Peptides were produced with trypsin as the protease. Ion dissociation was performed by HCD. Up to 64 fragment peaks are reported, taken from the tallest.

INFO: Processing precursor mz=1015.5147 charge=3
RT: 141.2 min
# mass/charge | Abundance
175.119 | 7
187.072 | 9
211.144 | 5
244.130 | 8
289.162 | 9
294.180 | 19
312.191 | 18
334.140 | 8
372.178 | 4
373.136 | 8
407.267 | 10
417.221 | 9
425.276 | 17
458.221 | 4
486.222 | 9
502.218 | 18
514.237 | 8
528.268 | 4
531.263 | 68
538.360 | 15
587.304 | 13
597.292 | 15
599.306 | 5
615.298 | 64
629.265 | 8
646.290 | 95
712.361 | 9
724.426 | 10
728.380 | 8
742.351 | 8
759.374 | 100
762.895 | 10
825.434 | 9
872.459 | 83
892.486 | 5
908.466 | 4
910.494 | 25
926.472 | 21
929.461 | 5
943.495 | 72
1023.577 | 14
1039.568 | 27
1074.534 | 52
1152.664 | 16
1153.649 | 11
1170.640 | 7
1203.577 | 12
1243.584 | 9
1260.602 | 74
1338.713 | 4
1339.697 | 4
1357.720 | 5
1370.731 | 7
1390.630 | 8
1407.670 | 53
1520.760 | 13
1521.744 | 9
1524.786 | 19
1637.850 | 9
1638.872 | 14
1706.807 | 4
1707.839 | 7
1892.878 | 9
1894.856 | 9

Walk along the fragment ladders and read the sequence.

Precursor at m/z 1015.5147 and 3+, hence neutral mass 3043.522 Da.

y series | from C-terminus | start H2O + H+ (19.018):
y1 175.119: +156.101 = R
y2 289.162: +114.043 = N
y3 417.221: +128.059 = Q
y4 531.263: +114.042 = N
y5 646.290: +115.027 = D
y6 759.374: +113.084 = L/I
y7 872.459: +113.085 = L/I
y8 943.495: +71.036 = A
y9 1074.534: +131.039 = M
y10 1203.577: +129.043 = E
y11 1260.602: +57.025 = G
y12 1407.670: +147.068 = F
y13 1520.760: +113.090 = L/I
y15 1706.807: +186.047 = a gap, perhaps A + D, or E + G
y? 1892.878: +186.071 = a gap, perhaps W, or A + D, or E + G
Between the last y ion and the whole peptide (MH+): 1151.65 = unidentified residues

b ladder, starting at 1.007 for a proton, read from the N-terminus:
b2 244.130: +243.123 = a gap, perhaps D + K, or R + S
b4 502.218: +258.088 = a gap consistent with E + E
b5 615.298: +113.080 = L/I
b7 825.434: +210.136 = a gap, perhaps L/I + P
b9 1039.568: +214.134 = a gap, perhaps L/I + T
b10 1152.664: +113.096 = L/I
b12 1338.713: +186.049 = a gap, perhaps A + D, or E + G
b? 1524.786: +186.073 = a gap, perhaps W, or A + D, or E + G

Combined: [243.123][258.088]L[210.136][214.134]L[186.049][186.073]LFGEMALLDNQNR. These steps give only the mass of each gap. L = Leu or Ile.

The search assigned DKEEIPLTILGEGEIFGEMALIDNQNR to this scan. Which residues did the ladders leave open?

DK accounts for the 243.123 gap (calc. 243.122).
EE accounts for the 258.088 gap (calc. 258.085).
PL accounts for the 210.136 gap (calc. 210.137).
TI accounts for the 214.134 gap (calc. 214.132).
GE accounts for the 186.049 gap (calc. 186.064).
GE accounts for the 186.073 gap (calc. 186.064).
Calculated mass 3043.517 Da; observed 3043.522 Da.

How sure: high
Explained peaks:
175.119,y1
187.072,int. GE
211.144,int. IP
244.130,b2
289.162,y2
294.180,int. PLT-H2O
312.191,int. PLT
334.140,int. FGE
372.178,int. EEI
373.136,int. GEGE
417.221,y3
425.276,int. IPLT
502.218,b4
514.237,y4-NH3
531.263,y4
538.360,int. PLTIL
587.304,a5
597.292,b5-H2O
615.298,b5
629.265,y5-NH3
646.290,y5
742.351,y6-NH3
759.374,y6
762.895,b14++
825.434,b7
872.459,y7
908.466,b8-H2O
943.495,y8
1039.568,b9
1074.534,y9
1152.664,b10
1203.577,y10
1243.584,y11-NH3
1260.602,y11
1338.713,b12
1390.630,y12-NH3
1407.670,y12
1520.760,y13
1524.786,b14
1637.850,b15
1706.807,y15
1892.878,y17